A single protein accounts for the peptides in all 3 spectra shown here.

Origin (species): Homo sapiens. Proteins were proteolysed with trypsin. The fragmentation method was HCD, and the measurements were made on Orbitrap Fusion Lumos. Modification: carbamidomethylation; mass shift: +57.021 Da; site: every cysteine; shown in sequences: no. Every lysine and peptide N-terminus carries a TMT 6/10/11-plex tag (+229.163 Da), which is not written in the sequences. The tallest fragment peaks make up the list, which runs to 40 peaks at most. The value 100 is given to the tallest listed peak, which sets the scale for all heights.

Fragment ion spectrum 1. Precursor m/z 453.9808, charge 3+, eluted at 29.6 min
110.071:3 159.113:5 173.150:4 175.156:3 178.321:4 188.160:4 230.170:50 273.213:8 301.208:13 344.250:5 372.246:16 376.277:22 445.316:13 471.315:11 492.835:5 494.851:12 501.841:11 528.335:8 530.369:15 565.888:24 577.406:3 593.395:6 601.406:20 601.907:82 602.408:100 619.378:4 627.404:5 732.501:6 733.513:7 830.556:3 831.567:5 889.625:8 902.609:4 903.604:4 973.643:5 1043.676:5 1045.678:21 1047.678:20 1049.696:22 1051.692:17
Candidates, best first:
1. AAVGVKK 99%
Peak annotations:
tag ion	230.170
y1	376.277
b2	372.246
y6^2+	530.369
b1	301.208
y4^2+	445.316
y5^2+	494.851
b3	471.315
b4	528.335
a1	273.213
y4	889.625
b6^2+	492.835
b5	627.404
a2	344.250

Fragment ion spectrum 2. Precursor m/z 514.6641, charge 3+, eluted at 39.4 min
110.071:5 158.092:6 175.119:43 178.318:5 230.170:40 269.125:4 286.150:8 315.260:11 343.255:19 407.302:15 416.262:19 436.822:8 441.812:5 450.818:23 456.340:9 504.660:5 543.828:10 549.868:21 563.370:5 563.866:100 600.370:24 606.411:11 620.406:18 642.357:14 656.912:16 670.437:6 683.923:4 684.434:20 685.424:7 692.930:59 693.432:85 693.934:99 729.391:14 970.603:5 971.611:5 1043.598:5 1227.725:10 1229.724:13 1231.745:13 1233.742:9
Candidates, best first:
1. ILKSPEIQR 99%
Peak annotations:
b6^2+	563.866
y1	175.119
tag ion	230.170
y8^2+	600.370
b4^2+	450.818
b8^2+	684.434
b1	343.255
y3	416.262
b7^2+	620.406
b3^2+	407.302
y5	642.357
y6	729.391
a1	315.260
y7^2+	543.828
b2	456.340
y2-NH3	286.150
y1-NH3	158.092
b4-H2O^2+	441.812

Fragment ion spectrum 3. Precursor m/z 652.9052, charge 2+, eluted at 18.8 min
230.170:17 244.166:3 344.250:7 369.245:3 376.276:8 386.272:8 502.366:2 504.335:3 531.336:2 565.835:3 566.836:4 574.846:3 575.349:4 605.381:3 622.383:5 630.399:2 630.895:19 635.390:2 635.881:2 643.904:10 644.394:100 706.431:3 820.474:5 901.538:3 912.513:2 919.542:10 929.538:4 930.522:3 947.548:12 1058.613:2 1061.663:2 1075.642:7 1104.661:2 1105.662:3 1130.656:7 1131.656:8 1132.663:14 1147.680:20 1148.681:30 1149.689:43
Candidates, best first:
1. RVNTTQK 99%
Peak annotations:
precursor-NH3^2+	644.394
tag ion	230.170
y6	919.542
precursor-H2O^2+	643.904
y1	376.276
b1	386.272
y5	820.474
b6	929.538
y3	605.381
y2	504.335
y6-H2O	901.538
y4	706.431
b6-NH3	912.513

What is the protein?
Large ribosomal subunit protein uL4 (RPL4, P36578).

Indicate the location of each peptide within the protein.
RVNTTQK (114-120), ILKSPEIQR (292-300), AAVGVKK (385-391).

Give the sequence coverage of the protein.
Coverage by residue: 23 of 427 (5%).